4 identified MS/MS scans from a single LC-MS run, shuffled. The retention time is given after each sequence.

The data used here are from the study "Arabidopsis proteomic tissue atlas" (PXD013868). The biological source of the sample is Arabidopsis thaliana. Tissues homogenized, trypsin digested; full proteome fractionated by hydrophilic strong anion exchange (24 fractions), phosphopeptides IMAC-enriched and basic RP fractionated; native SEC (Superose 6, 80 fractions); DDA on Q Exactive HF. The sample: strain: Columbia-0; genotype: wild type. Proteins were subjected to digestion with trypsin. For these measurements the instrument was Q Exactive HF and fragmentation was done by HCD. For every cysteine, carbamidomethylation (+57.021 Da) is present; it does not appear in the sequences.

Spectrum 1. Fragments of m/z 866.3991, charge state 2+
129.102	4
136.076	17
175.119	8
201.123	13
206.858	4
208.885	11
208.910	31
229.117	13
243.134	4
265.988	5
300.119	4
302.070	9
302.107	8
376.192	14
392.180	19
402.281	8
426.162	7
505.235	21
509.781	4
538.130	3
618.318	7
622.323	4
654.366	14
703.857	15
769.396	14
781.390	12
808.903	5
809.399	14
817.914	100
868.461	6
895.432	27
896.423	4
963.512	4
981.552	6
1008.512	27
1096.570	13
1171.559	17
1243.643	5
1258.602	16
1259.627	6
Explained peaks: 136.076 -> imm(Y), 175.119 -> y1, 376.192 -> y3, 505.235 -> y4, 618.318 -> y5, 781.390 -> y6, 895.432 -> y7, 1008.512 -> y8, 1171.559 -> y9, 1258.602 -> y10
Top hit: ATGDESYLNYIESNR
Match probability: 90%
Next best: none close
RT: 77.4 min

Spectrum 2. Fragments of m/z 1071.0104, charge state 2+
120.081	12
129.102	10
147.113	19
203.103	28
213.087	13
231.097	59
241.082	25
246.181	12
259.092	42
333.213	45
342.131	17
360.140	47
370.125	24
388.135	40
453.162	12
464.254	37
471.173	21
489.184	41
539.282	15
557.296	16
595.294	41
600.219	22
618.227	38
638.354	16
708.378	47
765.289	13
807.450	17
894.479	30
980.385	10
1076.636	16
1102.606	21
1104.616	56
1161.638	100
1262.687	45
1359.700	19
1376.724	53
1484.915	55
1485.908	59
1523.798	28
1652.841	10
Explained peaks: 120.081 -> imm(F), 129.102 -> y1-H2O, 147.113 -> y1, 203.103 -> a2, 213.087 -> b2-H2O, 231.097 -> b2, 241.082 -> int EE-H2O, 246.181 -> y2, 259.092 -> int EE, 333.213 -> y3, 342.131 -> b3-H2O, 360.140 -> b3, 370.125 -> int EEE-H2O, 388.135 -> int EEE, 464.254 -> y4, 471.173 -> b4-H2O, 489.184 -> b4, 595.294 -> y5, 600.219 -> b5-H2O, 618.227 -> b5, 708.378 -> y6, 765.289 -> b6, 807.450 -> y7, 894.479 -> y8, 980.385 -> b8, 1104.616 -> y10, 1161.638 -> y11, 1262.687 -> y12, 1359.700 -> y13-NH3, 1376.724 -> y13, 1523.798 -> y14, 1652.841 -> y15
Top hit: TEEEEFNTGPLSVLMMSVK
Match probability: 99%
Next best: none close
RT: 119.6 min

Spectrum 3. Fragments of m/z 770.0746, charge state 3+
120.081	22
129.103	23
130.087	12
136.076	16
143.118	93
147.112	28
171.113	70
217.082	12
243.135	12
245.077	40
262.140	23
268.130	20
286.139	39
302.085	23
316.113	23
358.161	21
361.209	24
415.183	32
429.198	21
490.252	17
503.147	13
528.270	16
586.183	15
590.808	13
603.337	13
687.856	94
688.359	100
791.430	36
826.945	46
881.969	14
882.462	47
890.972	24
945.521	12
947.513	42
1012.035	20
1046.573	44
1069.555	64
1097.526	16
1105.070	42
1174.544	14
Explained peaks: 129.103 -> y1-H2O, 130.087 -> y1-NH3, 143.118 -> a2, 147.112 -> y1, 171.113 -> b2, 217.082 -> int DE-CO, 243.135 -> int EL, 245.077 -> int DE, 262.140 -> y2, 268.130 -> b3-H2O, 286.139 -> b3, 316.113 -> int ADE, 358.161 -> int DEL, 361.209 -> y3, 415.183 -> b4, 429.198 -> int ADEL, 490.252 -> y4, 528.270 -> b5, 603.337 -> y5, 791.430 -> y14++, 826.945 -> y15++, 881.969 -> y16-H2O++, 882.462 -> y16-NH3++, 890.972 -> y16++, 945.521 -> y8, 947.513 -> y17++, 1012.035 -> y18++, 1046.573 -> y9, 1069.555 -> y19++, 1105.070 -> y20++
Top hit: VADELQAGLDHITTLQLEVDK
Match probability: 99%
Next best: none close
RT: 98.6 min

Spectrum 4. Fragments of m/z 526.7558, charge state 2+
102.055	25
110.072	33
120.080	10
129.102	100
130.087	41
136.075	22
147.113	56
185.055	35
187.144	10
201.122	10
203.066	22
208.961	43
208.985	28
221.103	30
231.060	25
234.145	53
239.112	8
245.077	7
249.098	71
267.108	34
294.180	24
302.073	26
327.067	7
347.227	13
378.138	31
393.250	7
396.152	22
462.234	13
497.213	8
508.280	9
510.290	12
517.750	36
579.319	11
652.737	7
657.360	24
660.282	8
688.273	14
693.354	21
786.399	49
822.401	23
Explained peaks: 102.055 -> a1, 110.072 -> imm(H), 120.080 -> imm(F), 129.102 -> y1-H2O, 130.087 -> y1-NH3, 136.075 -> imm(Y), 147.113 -> y1, 201.122 -> int LS, 234.145 -> y2, 239.112 -> a2, 249.098 -> b2-H2O, 267.108 -> b2, 347.227 -> y3, 378.138 -> b3-H2O, 396.152 -> b3, 462.234 -> y7++, 510.290 -> y4, 517.750 -> precursor-H2O++, 657.360 -> y5, 688.273 -> b5-H2O, 786.399 -> y6
Top hit: EHEFYLSK
Match probability: 99%
Next best: none close
RT: 44.9 min